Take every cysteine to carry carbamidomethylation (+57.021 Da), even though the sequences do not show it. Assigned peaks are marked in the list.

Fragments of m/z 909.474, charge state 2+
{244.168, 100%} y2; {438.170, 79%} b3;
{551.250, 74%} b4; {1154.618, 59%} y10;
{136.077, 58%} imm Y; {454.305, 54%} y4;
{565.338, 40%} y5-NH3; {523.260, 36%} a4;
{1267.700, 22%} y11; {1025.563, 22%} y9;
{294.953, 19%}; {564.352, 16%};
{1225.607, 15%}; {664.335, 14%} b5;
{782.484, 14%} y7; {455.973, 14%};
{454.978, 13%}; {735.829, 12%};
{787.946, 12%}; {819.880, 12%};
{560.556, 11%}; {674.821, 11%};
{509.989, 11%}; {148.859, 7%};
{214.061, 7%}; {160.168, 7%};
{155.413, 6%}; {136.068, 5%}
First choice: [Gln->pyro-Glu]-QYYLLEDQTVQPLPK
Confidence: almost certain, 99%
PTMs: cyclisation to pyroglutamate on the N-terminus
Cleavages seen: 7 of 14
Protein's organism: Homo sapiens
Measured neutral mass: 1816.933 Da

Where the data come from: The material is from Homo sapiens. Digestion enzyme: trypsin. MS/MS fragmentation: HCD.